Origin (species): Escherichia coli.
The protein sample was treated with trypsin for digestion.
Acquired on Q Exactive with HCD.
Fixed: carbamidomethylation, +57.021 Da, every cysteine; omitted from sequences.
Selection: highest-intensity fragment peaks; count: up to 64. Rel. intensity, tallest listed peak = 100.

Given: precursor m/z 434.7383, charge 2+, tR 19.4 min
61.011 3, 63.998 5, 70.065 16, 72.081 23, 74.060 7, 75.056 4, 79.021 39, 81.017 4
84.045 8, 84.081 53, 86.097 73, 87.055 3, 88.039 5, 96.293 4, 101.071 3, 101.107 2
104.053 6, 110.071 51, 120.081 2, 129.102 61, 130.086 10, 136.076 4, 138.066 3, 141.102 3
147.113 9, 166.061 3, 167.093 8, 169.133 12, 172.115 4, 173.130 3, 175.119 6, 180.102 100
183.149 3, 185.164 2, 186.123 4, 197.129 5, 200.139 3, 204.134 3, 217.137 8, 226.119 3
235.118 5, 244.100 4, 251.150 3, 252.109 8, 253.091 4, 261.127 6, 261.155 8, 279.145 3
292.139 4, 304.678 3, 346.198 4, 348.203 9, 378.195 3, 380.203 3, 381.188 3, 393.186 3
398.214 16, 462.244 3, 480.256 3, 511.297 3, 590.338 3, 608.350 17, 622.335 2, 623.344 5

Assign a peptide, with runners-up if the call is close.
- LM(+15.99)PLHNK - secure, 99%

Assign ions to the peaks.
mz,ion
70.065,Imm-P
84.081,Imm-K-NH3
86.097,Imm-L/I
87.055,Imm-N
101.107,Imm-K
104.053,Imm-M
110.071,Imm-H
129.102,y1-H2O
130.086,y1-NH3
147.113,y1
197.129,b2-CH4SO
261.127,b2
261.155,y2
304.678,y5(2+)
346.198,y6-CH4SO(2+)
348.203,internal PLH
378.195,y6(2+)
380.203,y3-H2O
381.188,y3-NH3
398.214,y3
462.244,internal PLHN
511.297,y4
608.350,y5